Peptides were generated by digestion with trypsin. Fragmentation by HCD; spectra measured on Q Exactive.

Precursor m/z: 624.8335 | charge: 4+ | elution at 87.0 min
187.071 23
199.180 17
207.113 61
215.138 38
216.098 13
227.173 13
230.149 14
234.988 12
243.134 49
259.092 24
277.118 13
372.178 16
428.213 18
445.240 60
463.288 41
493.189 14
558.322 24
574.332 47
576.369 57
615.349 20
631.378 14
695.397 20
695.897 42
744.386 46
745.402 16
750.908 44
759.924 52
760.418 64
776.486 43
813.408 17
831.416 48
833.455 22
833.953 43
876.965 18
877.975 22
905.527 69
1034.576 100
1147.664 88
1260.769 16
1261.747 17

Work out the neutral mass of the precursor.
First m/z − 1.00728, then × 4: 2495.305 Da.

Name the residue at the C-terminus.
That is lysine (K).

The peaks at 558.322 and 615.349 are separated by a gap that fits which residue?
The gap is 57.027, which matches glycine (G), residue mass 57.021.

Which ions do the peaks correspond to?
463.288 is y4, 576.369 is y5, 776.486 is y7, 905.527 is y8, 1034.576 is y9, 1147.664 is y10, 574.332 is y10²⁺, 695.397 is y12²⁺, 759.924 is y13²⁺, 833.455 is y14²⁺, 876.965 is y15²⁺, 230.149 is b2, 445.240 is b4, 558.322 is b5, 615.349 is b6, 744.386 is b7, 831.416 is b8, 750.908 is y13-H2O²⁺, 428.213 is b4-NH3, 813.408 is b8-H2O, 187.071 is int(GE), 199.180 is int(IL-CO), 215.138 is int(EI-CO), 216.098 is int(SQ), 227.173 is int(IL), 243.134 is int(EI), 259.092 is int(EE), 277.118 is int(FE), 372.178 is int(EEI), 493.189 is int(ESFE), 833.953 is y14²⁺ M+1

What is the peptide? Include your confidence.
{"KTSQIGESFEEILEETVISTKK": "very strong"}

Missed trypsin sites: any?
The count is 2, after K1 and K21.